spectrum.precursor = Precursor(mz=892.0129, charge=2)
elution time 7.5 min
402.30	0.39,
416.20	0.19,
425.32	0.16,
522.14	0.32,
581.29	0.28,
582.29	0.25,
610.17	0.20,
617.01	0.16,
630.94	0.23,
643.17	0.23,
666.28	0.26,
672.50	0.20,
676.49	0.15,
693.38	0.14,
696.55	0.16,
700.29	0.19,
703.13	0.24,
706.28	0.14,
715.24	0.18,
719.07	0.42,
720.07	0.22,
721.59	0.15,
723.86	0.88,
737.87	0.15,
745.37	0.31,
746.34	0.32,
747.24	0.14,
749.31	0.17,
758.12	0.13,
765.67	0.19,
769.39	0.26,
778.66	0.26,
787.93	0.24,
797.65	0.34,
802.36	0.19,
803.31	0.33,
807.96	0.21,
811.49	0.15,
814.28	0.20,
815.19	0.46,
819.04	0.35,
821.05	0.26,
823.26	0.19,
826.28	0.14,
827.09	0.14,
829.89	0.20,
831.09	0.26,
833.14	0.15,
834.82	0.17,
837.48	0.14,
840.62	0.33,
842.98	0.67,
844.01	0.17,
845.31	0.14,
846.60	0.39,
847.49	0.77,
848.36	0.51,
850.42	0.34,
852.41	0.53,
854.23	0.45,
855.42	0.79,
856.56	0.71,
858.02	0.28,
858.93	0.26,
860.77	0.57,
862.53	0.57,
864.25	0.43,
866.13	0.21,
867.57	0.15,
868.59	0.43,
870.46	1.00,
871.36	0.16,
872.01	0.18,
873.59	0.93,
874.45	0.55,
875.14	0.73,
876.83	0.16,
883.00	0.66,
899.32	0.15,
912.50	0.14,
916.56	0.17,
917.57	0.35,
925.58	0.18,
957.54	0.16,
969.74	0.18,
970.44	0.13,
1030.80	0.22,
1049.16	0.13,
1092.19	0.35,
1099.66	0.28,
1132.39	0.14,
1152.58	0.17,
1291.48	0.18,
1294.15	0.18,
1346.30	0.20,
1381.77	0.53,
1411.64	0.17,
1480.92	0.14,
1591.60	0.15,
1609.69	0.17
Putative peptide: RPTSIKTEGKPADVKR (90%)
Modified residues: none | Elemental formula: C76H135N25O24 | Monoisotopic mass: 1782.0112 Da | Mass error: +0.0 ppm | Explained intensity: 12% | Cleavages seen: 5 of 15 | From protein: Microtubule-associated protein 4 (Map4, P27546) | Position in protein: 806-821 | Order not fixed by the main ion series: R1-P2, T3-E8, K10-D13, K15-R16
Peak labels: 402.30 -> y3 | 870.46 -> y8 | 765.67 -> y14++ | 970.44 -> b9 | 1381.77 -> b13 | 1480.92 -> b14 | 425.32 -> b4-NH3 | 666.28 -> b6-NH3 | 883.00 -> precursor-H2O++ | 871.36 -> y8 iso1

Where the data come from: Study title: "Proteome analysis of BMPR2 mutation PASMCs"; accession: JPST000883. The sample was sourced from Mus musculus. Sample details: material: pulmonary artery smooth muscle cells; genotype: BMPR2 mutant, PERK conditional knockout; treatment: hypoxia. The proteins were cleaved with trypsin. The mass spectrometer was Orbitrap Fusion ETD. The fragment scans are low resolution (about ±0.5 m/z).